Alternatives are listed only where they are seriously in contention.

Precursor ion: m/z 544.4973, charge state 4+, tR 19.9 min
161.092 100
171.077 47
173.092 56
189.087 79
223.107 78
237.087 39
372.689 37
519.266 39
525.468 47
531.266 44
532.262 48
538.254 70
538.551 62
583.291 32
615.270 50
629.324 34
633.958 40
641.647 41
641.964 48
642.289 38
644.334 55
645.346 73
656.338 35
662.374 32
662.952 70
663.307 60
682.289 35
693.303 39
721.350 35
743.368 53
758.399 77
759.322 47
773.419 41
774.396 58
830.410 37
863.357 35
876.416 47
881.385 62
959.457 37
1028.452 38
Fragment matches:
ion	m/z
y2	237.087
y5	615.270
y6	743.368
y7	830.410
y8	959.457
y16³⁺	633.958
b2	189.087
b8	881.385
y2-CH4SO	173.092
b2-H2O	171.077
b8-H2O	863.357
a2	161.092
ID: STSYNRGDSTFESKSYKM(ox)A - highly likely
Calculated monoisotopic mass: 2173.9586 Da
Mass error: +0.7 ppm
Bonds covered: 8 of 18
From protein: Fibrinogen alpha chain (FGA, P02671)
Location: 586-604
Order taken from the database: S1-T2, Y4-D8, S9-F11, S15-K17, M18-A19

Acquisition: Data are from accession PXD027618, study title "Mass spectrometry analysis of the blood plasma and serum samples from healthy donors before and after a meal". Sample organism: Homo sapiens. Recorded for this sample: material: blood serum; clinical group: healthy; extract: endogenous peptides (below 10 kDa ultrafiltrate, C18 desalted). A protease was not used on the sample before the peptides were measured. Recorded on Q Exactive HF.